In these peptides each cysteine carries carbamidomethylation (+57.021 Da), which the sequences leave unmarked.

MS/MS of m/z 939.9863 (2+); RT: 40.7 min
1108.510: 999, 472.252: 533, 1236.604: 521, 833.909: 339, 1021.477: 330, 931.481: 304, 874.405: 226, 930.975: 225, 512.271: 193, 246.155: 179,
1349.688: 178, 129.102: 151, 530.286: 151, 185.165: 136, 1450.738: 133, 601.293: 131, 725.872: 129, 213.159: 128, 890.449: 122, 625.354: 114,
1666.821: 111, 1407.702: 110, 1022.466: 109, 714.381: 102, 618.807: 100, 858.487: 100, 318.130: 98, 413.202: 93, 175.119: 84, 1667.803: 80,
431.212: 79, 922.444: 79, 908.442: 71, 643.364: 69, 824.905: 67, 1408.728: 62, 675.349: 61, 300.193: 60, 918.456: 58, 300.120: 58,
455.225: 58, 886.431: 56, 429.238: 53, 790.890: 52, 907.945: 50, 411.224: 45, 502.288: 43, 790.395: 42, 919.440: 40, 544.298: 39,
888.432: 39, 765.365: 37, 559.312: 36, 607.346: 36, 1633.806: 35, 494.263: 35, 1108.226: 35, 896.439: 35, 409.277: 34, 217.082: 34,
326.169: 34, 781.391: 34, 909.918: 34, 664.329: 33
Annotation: 175.119 = y1, 246.155 = y2, 472.252 = y4, 601.293 = y5, 714.381 = y6, 874.405 = y7, 1021.477 = y8, 1108.510 = y9, 1236.604 = y10, 618.807 = y10^2+, 1349.688 = y11, 675.349 = y11^2+, 1450.738 = y12, 725.872 = y12^2+, 790.395 = y13^2+, 1666.821 = y14, 833.909 = y14^2+, 890.449 = y15^2+, 213.159 = b2, 300.193 = b3, 429.238 = b4, 530.286 = b5, 643.364 = b6, 858.487 = b8, 1407.702 = b12, 1633.806 = b14, 455.225 = y4-NH3, 781.391 = y13-H2O^2+, 824.905 = y14-H2O^2+, 411.224 = b4-H2O, 512.271 = b5-H2O, 625.354 = b6-H2O, 185.165 = a2, 502.288 = a5, 930.975 = parent-H2O^2+, 931.481 = parent-NH3^2+, 217.082 = int SE, 300.120 = int SET-H2O, 318.130 = int SET, 431.212 = int LSET, 790.890 = y13^2+ iso1
Call: VLSETLKSFCLEPEAR
Confidence: secure, 99%
Other contenders: none in contention
Theoretical neutral mass: 1877.9557 Da
Precursor error: +1.2 ppm
Backbone bonds with an ion: 14 of 15
Measured neutral mass: 1877.958 Da
Order not shown by the fragments: P13-E14

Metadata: Conditions of this sample: run type: standard. Fragmented using HCD. Material: synthetic peptides.